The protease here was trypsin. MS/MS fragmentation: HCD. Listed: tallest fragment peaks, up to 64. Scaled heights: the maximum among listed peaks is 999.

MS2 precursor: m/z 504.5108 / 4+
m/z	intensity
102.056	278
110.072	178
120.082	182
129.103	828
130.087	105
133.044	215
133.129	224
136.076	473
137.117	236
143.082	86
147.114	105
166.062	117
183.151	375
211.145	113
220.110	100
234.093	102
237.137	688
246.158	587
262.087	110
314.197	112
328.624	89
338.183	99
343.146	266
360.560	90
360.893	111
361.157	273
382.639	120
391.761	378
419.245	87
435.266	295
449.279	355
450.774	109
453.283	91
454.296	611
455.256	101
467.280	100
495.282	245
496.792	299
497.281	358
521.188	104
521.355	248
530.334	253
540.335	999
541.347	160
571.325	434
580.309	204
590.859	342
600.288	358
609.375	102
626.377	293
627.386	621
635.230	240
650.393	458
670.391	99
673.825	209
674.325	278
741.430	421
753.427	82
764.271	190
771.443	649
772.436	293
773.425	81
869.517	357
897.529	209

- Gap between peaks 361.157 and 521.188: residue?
  Gap of 160.031 observed, consistent with residue mass 160.031 for cysteine (C) with carbamidomethylation.

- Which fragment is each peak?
  147.114	y1 +K
530.334	y5
627.386	y6 +P
314.197	y6^2
741.430	y7 +N
869.517	y8 +K
435.266	y8^2
540.335	y10^2 +PI
360.560	y10^3
590.859	y11^2 +T
626.377	y12^2 +A
262.087	b2 +C[Carbamidomethyl]T
361.157	b3 +V
521.188	b4 +C[Carbamidomethyl]
635.230	b5 +N
764.271	b6 +E
129.103	y1-H2O
130.087	y1-NH3
609.375	y6-H2O
343.146	b3-H2O
133.044	a1
234.093	a2
453.283	int PIKN
102.056	immonium E
360.893	y10^3+i

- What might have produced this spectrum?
    C[Carbamidomethyl]TVC[Carbamidomethyl]NEATPIKNPPTGKK: firm, 99%

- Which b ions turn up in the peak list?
  b2, b3, b4, b5 and b6.

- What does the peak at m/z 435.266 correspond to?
  For m/z 435.266, the assignment is y8^2: the last 8 residues (KNPPTGKK), charge 2+.

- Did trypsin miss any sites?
  No cut occurred after K11 and K17, so the count is 2.

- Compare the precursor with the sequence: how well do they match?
  Theoretical m/z 504.5067; mass error +8.2 ppm.